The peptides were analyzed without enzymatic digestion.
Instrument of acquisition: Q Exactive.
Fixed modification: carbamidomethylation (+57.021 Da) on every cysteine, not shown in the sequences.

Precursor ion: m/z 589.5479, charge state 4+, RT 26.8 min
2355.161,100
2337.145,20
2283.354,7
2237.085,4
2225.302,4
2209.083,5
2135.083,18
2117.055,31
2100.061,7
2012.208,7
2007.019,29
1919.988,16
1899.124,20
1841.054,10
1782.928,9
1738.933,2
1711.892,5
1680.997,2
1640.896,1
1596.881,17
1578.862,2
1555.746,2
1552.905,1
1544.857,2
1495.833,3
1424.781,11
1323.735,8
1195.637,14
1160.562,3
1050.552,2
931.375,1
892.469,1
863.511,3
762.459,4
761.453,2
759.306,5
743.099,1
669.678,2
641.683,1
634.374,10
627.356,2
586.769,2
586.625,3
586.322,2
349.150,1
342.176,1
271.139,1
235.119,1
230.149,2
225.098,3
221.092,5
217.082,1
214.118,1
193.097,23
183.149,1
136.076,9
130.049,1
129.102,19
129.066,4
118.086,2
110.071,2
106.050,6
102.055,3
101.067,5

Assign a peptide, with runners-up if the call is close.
{"GYQSHADTATKSGSTTKNRFVV": "confident"}

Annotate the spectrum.
| m/z | ion |
|---|---|
| 2355.161 | precursor |
| 2117.055 | y20-H2O |
| 2007.019 | y19 |
| 193.097 | a2 |
| 2135.083 | y20 |
| 1596.881 | y15 |
| 1919.988 | y18 |
| 1195.637 | y11 |
| 1424.781 | y13 |
| 634.374 | y5 |
| 136.076 | immonium Y |
| 1782.928 | y17 |
| 1323.735 | y12 |
| 1711.892 | y16 |
| 759.306 | b7 |
| 221.092 | b2 |
| 762.459 | y6 |
| 225.098 | internal-SH |
| 1495.833 | y14 |
| 863.511 | y7 |
| 110.071 | immonium H |
| 118.086 | y1 |
| 669.678 | y19³⁺ |
| 230.149 | internal-TK |
| 1578.862 | y15-H2O |
| 349.150 | b3 |
| 217.082 | internal-DT |

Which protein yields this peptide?
Eukaryotic translation initiation factor 4E (EIF4E, P06730), residues 196 to 217.

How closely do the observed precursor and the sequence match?
Theoretical m/z = 589.5476, thus error = +0.4 ppm.

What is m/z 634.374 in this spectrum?
The peak at m/z 634.374 is the ion y5, which here means the last 5 residues (NRFVV), charge 1+.

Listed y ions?
y1, y5, y6, y7, y11, y12, y13, y14, y15, y16, y17, y18, y19 and y20.